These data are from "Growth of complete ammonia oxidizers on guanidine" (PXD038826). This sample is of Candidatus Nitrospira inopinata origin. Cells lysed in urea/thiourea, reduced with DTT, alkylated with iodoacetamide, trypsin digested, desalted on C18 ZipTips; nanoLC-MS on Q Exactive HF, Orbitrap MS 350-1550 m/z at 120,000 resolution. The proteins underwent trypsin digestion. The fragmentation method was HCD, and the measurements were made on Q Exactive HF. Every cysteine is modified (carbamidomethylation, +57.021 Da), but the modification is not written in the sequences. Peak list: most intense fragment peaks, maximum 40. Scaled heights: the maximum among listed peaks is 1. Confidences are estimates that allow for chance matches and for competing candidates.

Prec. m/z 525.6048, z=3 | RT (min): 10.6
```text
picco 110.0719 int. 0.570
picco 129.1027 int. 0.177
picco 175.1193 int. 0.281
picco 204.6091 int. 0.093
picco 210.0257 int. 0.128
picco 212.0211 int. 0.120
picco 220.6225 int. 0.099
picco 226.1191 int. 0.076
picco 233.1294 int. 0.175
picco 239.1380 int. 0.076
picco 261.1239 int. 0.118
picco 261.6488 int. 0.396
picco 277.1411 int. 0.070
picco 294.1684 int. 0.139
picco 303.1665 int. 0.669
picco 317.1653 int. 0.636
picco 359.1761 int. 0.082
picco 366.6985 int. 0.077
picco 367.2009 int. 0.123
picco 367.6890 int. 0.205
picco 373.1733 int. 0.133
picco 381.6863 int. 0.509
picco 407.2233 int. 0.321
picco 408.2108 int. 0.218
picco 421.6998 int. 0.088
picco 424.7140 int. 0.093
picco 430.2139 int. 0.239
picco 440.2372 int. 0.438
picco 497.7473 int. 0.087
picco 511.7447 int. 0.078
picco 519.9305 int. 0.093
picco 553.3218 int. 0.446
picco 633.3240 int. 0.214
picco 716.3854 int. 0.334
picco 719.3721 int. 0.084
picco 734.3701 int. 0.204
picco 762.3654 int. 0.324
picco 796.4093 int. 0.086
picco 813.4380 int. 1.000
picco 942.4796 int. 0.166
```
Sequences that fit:
1. HRNPQEPYIHQR	secure
Mods: none; Monoisotopic mass: 1573.7862 Da; Precursor mass error: +4.0 ppm; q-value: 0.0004; Measured neutral mass: 1573.793 Da; Order not shown by the fragments: P4-Q5, H10-Q11
Labelled peaks: y1 = 175.1193, y3 = 440.2372, y3++ = 220.6225, y4 = 553.3218, y5 = 716.3854, y6 = 813.4380, y6++ = 407.2233, y7 = 942.4796, y11++ = 719.3721, b2 = 294.1684, b3 = 408.2108, b3++ = 204.6091, b5 = 633.3240, b5++ = 317.1653, b6 = 762.3654, b6++ = 381.6863, b7++ = 430.2139, b8++ = 511.7447, y6-NH3 = 796.4093, b2-NH3 = 277.1411, b6-NH3++ = 373.1733, b7-NH3++ = 421.6998, a6 = 734.3701, p-NH3+++ = 519.9305, int PQ = 226.1191, int PY-CO = 233.1294, int PY = 261.1239, immonium H = 110.0719